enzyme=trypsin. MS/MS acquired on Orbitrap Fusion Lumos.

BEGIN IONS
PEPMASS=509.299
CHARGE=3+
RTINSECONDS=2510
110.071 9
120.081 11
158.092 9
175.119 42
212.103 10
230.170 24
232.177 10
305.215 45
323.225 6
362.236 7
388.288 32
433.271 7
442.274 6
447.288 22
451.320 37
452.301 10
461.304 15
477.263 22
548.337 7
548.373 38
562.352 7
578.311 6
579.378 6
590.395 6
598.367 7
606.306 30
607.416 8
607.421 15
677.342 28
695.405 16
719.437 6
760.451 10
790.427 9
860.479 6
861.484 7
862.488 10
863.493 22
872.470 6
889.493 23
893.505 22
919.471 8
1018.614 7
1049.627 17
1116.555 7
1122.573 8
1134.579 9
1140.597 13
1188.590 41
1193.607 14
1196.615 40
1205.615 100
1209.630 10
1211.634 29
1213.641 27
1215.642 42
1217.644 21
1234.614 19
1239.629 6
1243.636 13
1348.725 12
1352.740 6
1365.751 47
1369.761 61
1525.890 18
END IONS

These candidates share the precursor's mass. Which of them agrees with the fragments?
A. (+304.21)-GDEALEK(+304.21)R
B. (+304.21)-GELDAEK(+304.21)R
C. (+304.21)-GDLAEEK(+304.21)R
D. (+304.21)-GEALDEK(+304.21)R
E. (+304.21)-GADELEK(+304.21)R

Answer: A, (+304.21)-GDEALEK(+304.21)R. Number of matched b and y ions: 9 for A, 5 for B, 7 for C, 5 for D and 7 for E.

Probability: 99%
Peak labels: 175.119 (y1) | 607.421 (y2) | 1049.627 (y6) | 362.236 (b1) | 477.263 (b2) | 606.306 (b3) | 677.342 (b4) | 790.427 (b5) | 919.471 (b6) | 158.092 (y1-NH3) | 590.395 (y2-NH3) | 719.437 (y3-NH3) | 578.311 (a3) | 1525.890 (precursor) | 305.215 (cleaved tag)